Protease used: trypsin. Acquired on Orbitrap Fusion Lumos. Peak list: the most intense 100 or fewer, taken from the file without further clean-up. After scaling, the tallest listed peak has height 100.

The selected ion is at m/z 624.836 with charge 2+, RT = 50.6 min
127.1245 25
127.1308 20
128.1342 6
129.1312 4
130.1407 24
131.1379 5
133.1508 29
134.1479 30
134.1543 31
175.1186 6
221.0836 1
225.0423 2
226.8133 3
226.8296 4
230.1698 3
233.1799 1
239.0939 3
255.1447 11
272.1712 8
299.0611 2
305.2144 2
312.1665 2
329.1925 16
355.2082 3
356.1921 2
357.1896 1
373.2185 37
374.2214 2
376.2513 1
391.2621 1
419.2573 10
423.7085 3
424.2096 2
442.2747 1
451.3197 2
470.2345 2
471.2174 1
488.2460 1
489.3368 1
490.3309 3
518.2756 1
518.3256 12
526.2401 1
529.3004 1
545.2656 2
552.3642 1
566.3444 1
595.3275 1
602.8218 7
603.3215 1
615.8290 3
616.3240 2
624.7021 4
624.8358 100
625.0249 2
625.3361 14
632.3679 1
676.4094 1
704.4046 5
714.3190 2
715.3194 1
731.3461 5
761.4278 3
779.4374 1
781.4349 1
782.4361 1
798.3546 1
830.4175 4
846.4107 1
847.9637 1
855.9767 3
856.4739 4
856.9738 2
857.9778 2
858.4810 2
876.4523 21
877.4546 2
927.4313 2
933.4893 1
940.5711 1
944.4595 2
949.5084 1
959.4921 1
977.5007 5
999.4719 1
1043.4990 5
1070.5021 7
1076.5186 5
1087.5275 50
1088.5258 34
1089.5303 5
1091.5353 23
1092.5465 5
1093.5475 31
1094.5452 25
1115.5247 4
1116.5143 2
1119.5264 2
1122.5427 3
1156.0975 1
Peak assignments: [(175.1186, "y1 +R"), (272.1712, "y2 +P"), (373.2185, "y3 +T"), (488.2460, "y4 +D"), (545.2656, "y5 +G"), (731.3461, "y6 +W"), (830.4175, "y7 +V"), (419.2573, "b1 +(+304.21)-N"), (518.3256, "b2 +V"), (704.4046, "b3 +W"), (761.4278, "b4 +G"), (876.4523, "b5 +D"), (977.5007, "b6 +T"), (255.1447, "y2-NH3"), (355.2082, "y3-H2O"), (356.1921, "y3-NH3"), (470.2345, "y4-H2O"), (471.2174, "y4-NH3"), (714.3190, "y6-NH3"), (959.4921, "b6-H2O"), (391.2621, "a1"), (490.3309, "a2"), (676.4094, "a3"), (949.5084, "a6"), (615.8290, "parent-H2O²⁺"), (624.8358, "parent²⁺"), (305.2144, "cleaved tag"), (127.1245, "tag reporter"), (127.1308, "tag reporter"), (128.1342, "tag reporter"), (129.1312, "tag reporter"), (130.1407, "tag reporter"), (131.1379, "tag reporter"), (133.1508, "tag reporter"), (134.1479, "tag reporter"), (134.1543, "tag reporter"), (374.2214, "y3 13C"), (625.3361, "parent²⁺ 13C"), (715.3194, "y6-NH3 13C"), (877.4546, "b5 13C")]
Plausible peptides:
#1 (+304.21)-NVWGDTPR (99%)
Modifications: a TMTpro tag on the N-terminus | Elemental formula: C49[13C]7H86N14[15N]2O16 | Matched intensity: 60% | Measured neutral mass: 1247.657 Da | Residues the ladder does not order: none